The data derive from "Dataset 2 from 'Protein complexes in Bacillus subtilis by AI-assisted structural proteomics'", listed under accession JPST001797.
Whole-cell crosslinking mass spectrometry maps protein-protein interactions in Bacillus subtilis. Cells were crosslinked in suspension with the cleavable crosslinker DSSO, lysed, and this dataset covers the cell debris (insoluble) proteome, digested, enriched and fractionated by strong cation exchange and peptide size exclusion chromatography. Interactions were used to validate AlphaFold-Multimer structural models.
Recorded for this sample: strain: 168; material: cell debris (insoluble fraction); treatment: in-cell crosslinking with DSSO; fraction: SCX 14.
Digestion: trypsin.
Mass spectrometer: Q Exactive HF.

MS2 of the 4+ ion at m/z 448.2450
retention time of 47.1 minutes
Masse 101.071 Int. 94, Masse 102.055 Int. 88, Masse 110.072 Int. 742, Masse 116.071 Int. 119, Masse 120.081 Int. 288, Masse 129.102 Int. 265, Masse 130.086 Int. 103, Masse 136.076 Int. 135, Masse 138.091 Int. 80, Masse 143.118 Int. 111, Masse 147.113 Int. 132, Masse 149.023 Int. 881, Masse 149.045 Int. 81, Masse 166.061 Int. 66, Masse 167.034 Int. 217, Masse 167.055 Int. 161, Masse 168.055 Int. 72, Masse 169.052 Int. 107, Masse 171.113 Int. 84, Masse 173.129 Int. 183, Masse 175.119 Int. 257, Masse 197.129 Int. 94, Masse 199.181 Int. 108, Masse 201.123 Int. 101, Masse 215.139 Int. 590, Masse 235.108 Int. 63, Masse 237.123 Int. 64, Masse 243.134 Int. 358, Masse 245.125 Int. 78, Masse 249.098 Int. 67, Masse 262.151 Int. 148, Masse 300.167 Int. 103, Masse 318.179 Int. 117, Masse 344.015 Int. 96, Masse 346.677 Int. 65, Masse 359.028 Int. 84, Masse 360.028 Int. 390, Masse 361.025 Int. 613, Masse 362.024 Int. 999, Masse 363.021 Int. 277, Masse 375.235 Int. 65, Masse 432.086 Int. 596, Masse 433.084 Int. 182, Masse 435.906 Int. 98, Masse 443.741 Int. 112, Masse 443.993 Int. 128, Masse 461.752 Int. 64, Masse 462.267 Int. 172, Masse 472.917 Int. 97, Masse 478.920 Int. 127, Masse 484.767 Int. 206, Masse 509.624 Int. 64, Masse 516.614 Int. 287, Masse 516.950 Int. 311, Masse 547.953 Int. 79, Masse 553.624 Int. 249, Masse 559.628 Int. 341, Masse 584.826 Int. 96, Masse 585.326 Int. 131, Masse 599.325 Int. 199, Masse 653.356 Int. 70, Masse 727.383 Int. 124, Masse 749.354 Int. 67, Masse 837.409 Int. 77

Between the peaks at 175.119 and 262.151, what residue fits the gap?
gap=87.032; residue=serine (S); residue mass=87.032

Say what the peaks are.
mz,ion
175.119,y(1) +R
262.151,y(2) +S
375.235,y(3) +L
462.267,y(4) +S
599.325,y(5) +H
300.167,y(5)^2
727.383,y(6) +Q
484.767,y(9)^2 +GAI
584.826,y(11)^2 +SI
653.356,y(12)^2 +H
435.906,y(12)^3
478.920,y(13)^3 +E
516.614,y(14)^3 +L
559.628,y(15)^3 +E
243.134,b(2) +IE
245.125,y(2)-NH3
215.139,a(2)
443.741,prec-H2O^4
101.071,imm Q
102.055,imm E
110.072,imm H
443.993,prec-H2O^4 13C
516.950,y(14)^3 13C
585.326,y(11)^2 13C

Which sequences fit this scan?
IELEHSIGAIQHSLSR
Match confidence: almost certain

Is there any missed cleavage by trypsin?
The peptide contains none.

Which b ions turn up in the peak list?
b2.

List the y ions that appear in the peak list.
y1, y2, y3, y4, y5, y6, y9, y11, y12, y13, y14 and y15.